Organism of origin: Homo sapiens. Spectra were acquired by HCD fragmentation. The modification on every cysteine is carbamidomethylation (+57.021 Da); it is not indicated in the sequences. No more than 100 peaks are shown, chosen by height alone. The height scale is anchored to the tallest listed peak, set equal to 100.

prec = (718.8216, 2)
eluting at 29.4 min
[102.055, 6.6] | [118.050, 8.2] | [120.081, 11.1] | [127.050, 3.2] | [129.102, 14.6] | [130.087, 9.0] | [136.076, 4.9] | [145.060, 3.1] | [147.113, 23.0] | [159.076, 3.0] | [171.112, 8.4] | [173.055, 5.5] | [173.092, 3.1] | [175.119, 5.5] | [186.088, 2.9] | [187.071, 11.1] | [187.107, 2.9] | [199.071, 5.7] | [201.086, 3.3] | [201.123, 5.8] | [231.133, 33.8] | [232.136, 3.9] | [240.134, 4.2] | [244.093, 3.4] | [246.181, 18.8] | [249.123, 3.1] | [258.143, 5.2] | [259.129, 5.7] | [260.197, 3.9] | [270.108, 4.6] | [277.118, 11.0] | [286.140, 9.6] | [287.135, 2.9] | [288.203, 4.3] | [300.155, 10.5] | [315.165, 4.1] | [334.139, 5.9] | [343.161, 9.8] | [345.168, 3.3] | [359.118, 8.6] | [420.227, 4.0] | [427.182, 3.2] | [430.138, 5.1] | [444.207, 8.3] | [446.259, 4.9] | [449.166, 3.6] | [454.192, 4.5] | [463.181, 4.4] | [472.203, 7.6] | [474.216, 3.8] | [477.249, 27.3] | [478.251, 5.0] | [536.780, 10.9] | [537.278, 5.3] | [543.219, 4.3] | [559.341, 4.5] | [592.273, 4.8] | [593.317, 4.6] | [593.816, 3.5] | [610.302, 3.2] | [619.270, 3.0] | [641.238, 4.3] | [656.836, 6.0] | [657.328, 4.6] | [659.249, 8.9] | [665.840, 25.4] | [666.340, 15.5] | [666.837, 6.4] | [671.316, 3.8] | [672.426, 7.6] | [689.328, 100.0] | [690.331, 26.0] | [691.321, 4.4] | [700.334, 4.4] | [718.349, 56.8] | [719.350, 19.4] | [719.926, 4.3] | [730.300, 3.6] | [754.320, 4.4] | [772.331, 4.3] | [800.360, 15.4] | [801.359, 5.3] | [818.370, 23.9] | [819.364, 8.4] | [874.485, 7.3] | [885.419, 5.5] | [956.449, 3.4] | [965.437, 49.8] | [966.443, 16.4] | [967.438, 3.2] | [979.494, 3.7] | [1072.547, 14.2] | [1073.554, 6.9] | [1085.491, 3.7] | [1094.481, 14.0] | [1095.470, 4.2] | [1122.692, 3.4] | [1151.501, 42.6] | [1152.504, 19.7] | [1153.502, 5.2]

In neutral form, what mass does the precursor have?
1435.629 Da; that is (m/z − 1.00728) times 2.

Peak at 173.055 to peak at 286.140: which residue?
It works out to 113.085, which fits leucine or isoleucine (L/I) (residue mass 113.084).

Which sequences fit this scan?
GDIGEFEPDGCLK
Certainty: 99%
Other possibilities: none

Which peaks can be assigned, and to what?
imm. E 102.06; imm. F 120.08; y1-H2O 129.10; y1-NH3 130.09; a2 145.06; y1 147.11; internal GE-CO 159.08; internal IG 171.11; b2 173.06; internal GE 187.07; internal EF-CO 249.12; a3 258.14; y2 260.20; internal PDG 270.11; internal EF 277.12; b3 286.14; internal IGE 300.16; a4 315.17; internal GEF 334.14; b4 343.16; y6^2 345.17; y3 420.23; internal PDGC 430.14; a5 444.21; b5-H2O 454.19; internal GEFE 463.18; b5 472.20; y8-H2O^2 474.22; y4 477.25; y4 iso1 478.25; internal PDGCL 543.22; y5 592.27; b6 619.27; y6-H2O 671.32; y6 689.33; y6 iso1 690.33; b7-H2O 730.30; y7-H2O 800.36; y7-H2O iso1 801.36; y7 818.37; y8 965.44; y8 iso1 966.44; y8 iso2 967.44; y9 1094.48; y10 1151.50; y10 iso1 1152.50; y10 iso2 1153.50

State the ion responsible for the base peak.
It is y6 at m/z 689.328: the last 6 residues (PDGCLK), charge 1+.